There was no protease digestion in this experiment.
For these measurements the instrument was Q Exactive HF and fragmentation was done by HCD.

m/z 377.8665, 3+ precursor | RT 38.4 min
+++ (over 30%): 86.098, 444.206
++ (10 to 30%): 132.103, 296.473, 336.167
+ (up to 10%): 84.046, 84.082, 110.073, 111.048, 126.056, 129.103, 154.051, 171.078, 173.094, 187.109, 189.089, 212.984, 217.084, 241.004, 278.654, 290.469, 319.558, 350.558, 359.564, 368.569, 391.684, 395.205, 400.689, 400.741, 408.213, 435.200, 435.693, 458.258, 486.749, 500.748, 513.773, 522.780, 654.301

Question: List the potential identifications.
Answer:
- SEDRRQDLL - almost certain

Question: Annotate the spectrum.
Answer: imm(E-H2O) at 84.046; imm(L/I) at 86.098; y1 at 132.103; a2 at 189.089; b2 at 217.084; y6++ at 400.741; b7-H2O++ at 435.200; b7-NH3++ at 435.693; b7++ at 444.206; y7++ at 458.258; b8++ at 500.748; y8-H2O++ at 513.773; y8++ at 522.780

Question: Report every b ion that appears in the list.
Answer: b2, b7 and b8.

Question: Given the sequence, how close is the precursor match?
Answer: A theoretical m/z of 377.8633 puts the error at +8.5 ppm.

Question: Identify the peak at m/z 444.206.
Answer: For m/z 444.206, the assignment is b7++: the first 7 residues (SEDRRQD), charge 2+.